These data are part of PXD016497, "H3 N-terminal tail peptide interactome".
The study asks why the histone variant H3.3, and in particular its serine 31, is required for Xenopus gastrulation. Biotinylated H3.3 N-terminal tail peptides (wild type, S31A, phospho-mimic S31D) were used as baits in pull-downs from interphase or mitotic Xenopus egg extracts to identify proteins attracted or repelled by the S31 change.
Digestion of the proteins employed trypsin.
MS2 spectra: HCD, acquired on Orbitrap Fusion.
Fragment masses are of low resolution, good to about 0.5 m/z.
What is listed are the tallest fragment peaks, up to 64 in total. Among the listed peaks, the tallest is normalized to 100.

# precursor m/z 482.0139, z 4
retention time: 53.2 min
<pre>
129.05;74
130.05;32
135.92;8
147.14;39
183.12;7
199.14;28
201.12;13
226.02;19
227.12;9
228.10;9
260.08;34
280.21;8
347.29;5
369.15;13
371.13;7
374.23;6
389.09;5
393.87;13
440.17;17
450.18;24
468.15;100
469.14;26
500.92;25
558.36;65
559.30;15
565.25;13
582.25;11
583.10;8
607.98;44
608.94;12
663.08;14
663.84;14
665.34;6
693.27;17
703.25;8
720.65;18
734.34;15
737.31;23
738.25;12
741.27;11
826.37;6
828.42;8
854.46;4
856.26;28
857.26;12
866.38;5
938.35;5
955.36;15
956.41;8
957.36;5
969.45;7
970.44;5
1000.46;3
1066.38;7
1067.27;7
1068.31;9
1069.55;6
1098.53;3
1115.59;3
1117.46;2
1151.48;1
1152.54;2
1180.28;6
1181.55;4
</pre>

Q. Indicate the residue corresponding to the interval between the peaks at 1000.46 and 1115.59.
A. gap=115.13; residue=aspartate (D); residue mass=115.03

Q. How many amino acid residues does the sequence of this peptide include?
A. 17 amino acid residues.

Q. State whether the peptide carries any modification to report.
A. No, there is none to report.

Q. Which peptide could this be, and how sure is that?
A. EEKVPQVDVDRAVAELK
Confidence: 99%

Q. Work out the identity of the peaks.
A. 468.15 = b4-H2O+, 129.05 = y1-H2O+, 558.36 = y10++, 607.98 = y11++, 147.14 = y1+, 260.08 = y2+, 469.14 = b4-H2O+ M+1, 500.92 = y9++, 720.65 = y13++, 693.27 = b6-H2O+, 663.08 = y12-H2O++, 369.15 = b3-H2O+, 393.87 = y7++, 565.25 = b5-H2O+, 280.21 = y5++, 371.13 = y3-H2O+, 389.09 = y3+, 1098.53 = y10-NH3+, 1000.46 = y9+, 1115.59 = y10+

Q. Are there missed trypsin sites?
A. The sequence shows 2: after K3 and R11.

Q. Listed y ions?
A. y1, y2, y3, y5, y7, y9, y10, y11 and y13.

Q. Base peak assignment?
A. The ion b4-H2O+ accounts for m/z 468.15: the first 4 residues (EEKV), charge 1+ after loss of water.

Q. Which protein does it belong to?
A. Glycine--tRNA ligase (gars1.L, Q6DEA1), residues 91 to 107; number of other genes with the same peptide: 3.